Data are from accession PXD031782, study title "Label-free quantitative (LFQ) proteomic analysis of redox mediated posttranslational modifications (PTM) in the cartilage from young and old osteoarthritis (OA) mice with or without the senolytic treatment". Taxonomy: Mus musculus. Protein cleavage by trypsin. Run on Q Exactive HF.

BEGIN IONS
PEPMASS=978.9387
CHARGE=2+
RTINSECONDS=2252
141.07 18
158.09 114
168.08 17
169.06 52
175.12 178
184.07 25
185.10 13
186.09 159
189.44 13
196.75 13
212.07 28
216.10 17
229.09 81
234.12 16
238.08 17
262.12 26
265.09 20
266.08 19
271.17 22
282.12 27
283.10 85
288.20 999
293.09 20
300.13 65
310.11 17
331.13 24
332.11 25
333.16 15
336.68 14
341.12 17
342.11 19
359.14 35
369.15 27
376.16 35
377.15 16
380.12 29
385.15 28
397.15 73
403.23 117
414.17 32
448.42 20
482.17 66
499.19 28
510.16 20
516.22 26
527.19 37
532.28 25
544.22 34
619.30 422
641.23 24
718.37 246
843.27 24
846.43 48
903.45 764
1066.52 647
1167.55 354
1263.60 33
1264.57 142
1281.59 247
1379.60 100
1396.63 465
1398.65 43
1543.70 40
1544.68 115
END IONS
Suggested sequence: NANNFDNTYGQVSEDLR, 99%
Mods: none | Elemental formula: C81H121N25O32 | Theoretical neutral mass: 1955.8609 Da | Bonds covered: 15 of 16 | Cleavage: one end was not made by the enzyme | Residues whose order the peaks leave open: N1-A2
Fragment matches: y2 288.20, y8 903.45, y9 1066.52, y12 1396.63, y5 619.30, y10 1167.55, y11 1281.59, y6 718.37, y1 175.12, b2 186.09, y11-NH3 1264.57, y3 403.23, a2 158.09, y12-NH3 1379.60, b3-NH3 283.10, internal NN 229.09, b4-NH3 397.15, b3 300.13, b2-NH3 169.06, y7 846.43, y13 1543.70, internal NNF 376.16, b5-NH3 544.22, y11-H2O 1263.60, b4 414.17, b3-H2O 282.12, internal NF 262.12, internal SED 332.11, y4 532.28, y2-NH3 271.17, b2-H2O 168.08, internal NT 216.10, internal NF-CO 234.12, internal NFD 377.15